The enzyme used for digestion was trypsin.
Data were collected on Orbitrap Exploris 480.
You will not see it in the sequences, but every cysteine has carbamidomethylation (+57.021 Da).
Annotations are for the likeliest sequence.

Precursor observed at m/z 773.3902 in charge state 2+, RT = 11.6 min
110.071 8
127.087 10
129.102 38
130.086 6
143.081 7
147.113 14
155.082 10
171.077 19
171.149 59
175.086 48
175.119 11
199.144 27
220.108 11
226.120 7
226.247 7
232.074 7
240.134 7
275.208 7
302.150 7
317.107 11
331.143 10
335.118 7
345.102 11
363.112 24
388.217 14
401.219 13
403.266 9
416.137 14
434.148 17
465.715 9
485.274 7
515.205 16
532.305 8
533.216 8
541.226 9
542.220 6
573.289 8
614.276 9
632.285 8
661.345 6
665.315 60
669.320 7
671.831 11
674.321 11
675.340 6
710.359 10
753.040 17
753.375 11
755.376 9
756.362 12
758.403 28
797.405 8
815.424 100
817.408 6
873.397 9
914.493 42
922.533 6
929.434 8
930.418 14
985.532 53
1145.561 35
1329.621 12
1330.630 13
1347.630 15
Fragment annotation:
147.113 → y1
275.208 → y2
403.266 → y3
532.305 → y4
661.345 → y5
758.403 → y6
815.424 → y7
914.493 → y8
985.532 → y9
1145.561 → y10
573.289 → y10^2
1347.630 → y11
674.321 → y11^2
199.144 → b2
401.219 → b3
632.285 → b5
129.102 → y1-H2O
130.086 → y1-NH3
797.405 → y7-H2O
1329.621 → y11-H2O
665.315 → y11-H2O^2
614.276 → b5-H2O
171.149 → a2
127.087 → int. GP-CO
155.082 → int. GP
232.074 → int. CA
302.150 → int. VW(ox)
331.143 → int. CAV
335.118 → int. W(ox)C-CO
363.112 → int. W(ox)C
434.148 → int. W(ox)CA
533.216 → int. VW(ox)CA
1330.630 → y11-H2O+i
Rank 1: VVW(ox)CAVGPEEQKK (90%)
Mods: oxidation on W3; Molecular formula: C68H108N18O21S; Matched intensity: 66%; Cleavages seen: 11 of 12; Measured neutral mass: 1544.766 Da